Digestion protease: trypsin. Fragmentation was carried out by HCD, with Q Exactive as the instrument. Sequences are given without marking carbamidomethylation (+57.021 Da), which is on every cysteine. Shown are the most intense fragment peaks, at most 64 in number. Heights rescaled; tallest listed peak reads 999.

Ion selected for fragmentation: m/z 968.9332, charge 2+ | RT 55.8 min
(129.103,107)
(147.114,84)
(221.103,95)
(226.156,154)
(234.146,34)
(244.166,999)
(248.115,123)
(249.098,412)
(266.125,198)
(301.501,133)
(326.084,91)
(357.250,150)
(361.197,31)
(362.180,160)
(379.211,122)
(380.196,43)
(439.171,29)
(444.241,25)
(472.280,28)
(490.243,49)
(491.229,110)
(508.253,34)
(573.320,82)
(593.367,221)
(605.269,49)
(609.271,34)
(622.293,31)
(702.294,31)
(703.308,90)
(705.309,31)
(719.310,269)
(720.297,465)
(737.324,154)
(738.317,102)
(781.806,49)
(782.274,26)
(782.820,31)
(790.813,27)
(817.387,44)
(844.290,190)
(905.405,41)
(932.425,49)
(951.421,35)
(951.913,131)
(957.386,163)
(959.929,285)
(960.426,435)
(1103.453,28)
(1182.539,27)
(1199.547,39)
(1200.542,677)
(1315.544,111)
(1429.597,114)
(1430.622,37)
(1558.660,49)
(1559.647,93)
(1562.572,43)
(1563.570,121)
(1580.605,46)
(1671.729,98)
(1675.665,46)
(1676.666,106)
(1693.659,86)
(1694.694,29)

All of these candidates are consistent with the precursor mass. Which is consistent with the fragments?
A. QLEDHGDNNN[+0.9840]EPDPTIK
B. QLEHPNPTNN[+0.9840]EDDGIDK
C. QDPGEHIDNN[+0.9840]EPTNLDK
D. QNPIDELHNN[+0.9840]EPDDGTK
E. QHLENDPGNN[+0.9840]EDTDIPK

E, namely QHLENDPGNN[+0.9840]EDTDIPK.

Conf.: 98%
Ion assignments: 129.103 [y1-H2O+], 147.114 [y1+], 226.156 [y2-H2O+], 244.166 [y2+], 248.115 [b2-H2O+], 249.098 [b2-NH3+], 266.125 [b2+], 357.250 [y3+], 361.197 [b3-H2O+], 362.180 [b3-NH3+], 379.211 [b3+], 380.196 [int. HLE], 472.280 [y4+], 490.243 [b4-H2O+], 491.229 [b4-NH3+], 508.253 [b4+], 573.320 [y5+], 605.269 [b5-NH3+], 622.293 [b5+], 719.310 [b6-H2O+], 720.297 [b6-NH3+], 737.324 [b6+], 781.806 [b14-H2O++], 790.813 [b14++], 817.387 [y7+], 932.425 [y8+], 959.929 [precursor-H2O++], 960.426 [precursor-NH3++], 1103.453 [b10-NH3+], 1182.539 [y11-H2O+], 1200.542 [y11+], 1315.544 [y12+], 1429.597 [y13+], 1558.660 [y14+], 1562.572 [b14-H2O+], 1563.570 [b14-NH3+], 1580.605 [b14+], 1671.729 [y15+], 1675.665 [b15-H2O+], 1676.666 [b15-NH3+]